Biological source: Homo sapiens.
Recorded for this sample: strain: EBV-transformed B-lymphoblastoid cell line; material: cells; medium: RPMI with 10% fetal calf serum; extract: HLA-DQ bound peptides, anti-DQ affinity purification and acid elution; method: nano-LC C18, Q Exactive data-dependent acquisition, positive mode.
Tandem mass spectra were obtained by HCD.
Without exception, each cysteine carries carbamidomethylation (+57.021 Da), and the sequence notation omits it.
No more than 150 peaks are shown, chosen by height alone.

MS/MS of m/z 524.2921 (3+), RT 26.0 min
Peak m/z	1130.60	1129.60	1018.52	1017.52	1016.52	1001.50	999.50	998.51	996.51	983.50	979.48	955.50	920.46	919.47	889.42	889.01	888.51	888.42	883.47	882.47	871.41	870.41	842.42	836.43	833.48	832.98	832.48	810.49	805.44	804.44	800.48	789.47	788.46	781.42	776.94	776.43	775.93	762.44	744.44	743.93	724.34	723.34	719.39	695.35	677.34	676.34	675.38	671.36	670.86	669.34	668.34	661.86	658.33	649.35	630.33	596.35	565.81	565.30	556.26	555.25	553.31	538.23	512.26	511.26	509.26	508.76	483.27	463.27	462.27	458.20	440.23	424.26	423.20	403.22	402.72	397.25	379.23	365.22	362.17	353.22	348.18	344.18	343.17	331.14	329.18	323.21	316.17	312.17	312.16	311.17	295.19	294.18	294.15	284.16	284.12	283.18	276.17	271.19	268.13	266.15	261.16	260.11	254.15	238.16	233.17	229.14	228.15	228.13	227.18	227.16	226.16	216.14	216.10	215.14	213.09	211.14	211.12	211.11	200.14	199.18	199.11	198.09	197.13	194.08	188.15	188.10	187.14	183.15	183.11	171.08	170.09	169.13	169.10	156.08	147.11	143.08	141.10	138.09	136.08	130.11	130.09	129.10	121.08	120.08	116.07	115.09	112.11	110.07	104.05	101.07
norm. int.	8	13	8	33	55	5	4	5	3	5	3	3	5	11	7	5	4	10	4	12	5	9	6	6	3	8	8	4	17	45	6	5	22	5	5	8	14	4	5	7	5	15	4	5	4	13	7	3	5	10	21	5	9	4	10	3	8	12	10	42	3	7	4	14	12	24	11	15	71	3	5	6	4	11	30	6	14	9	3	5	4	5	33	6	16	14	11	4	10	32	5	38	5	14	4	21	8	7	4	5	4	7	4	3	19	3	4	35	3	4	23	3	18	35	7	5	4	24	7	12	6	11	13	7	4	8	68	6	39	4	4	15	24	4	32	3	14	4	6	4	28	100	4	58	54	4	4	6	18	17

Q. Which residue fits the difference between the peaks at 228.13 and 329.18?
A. A difference of 101.05 is observed; it matches threonine (T), residue mass 101.05.

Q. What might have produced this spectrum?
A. {"LNTILPDARDPAFK": "high, 99%"}

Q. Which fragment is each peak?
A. 147.11 (y1+), 294.18 (y2+), 365.22 (y3+), 183.11 (y3++), 462.27 (y4+), 804.44 (y7+), 402.72 (y7++), 919.47 (y8+), 1016.52 (y9+), 508.76 (y9++), 1129.60 (y10+), 565.30 (y10++), 228.13 (b2+), 329.18 (b3+), 129.10 (y1-H2O+), 130.09 (y1-NH3+), 276.17 (y2-H2O+), 998.51 (y9-H2O+), 999.50 (y9-NH3+), 211.11 (b2-NH3+), 311.17 (b3-H2O+), 312.16 (b3-NH3+), 424.26 (b4-H2O+), 200.14 (a2+), 284.12 (internal-PDA), 316.17 (internal-PAF), 343.17 (internal-DAR), 440.23 (internal-PDAR), 458.20 (internal-DARD), 555.25 (internal-PDARD), 120.08 (imm F), 121.08 (imm F 13C), 130.11 (y1-H2O+ 13C), 229.14 (b2+ 13C), 295.19 (y2+ 13C), 312.17 (b3-H2O+ 13C), 344.18 (internal-DAR 13C), 403.22 (y7++ 13C), 463.27 (y4+ 13C), 509.26 (y9++ 13C), 556.26 (internal-PDARD 13C), 565.81 (y10++ 13C), 805.44 (y7+ 13C), 920.46 (y8+ 13C), 1017.52 (y9+ 13C), 1018.52 (y9+ 13C2), 1130.60 (y10+ 13C)

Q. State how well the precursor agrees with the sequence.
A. The calculated m/z equals 524.2911; accordingly, the error equals +1.9 ppm.

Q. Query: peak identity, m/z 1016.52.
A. Ion y9+ is the peak at m/z 1016.52: the last 9 residues (PDARDPAFK), charge 1+.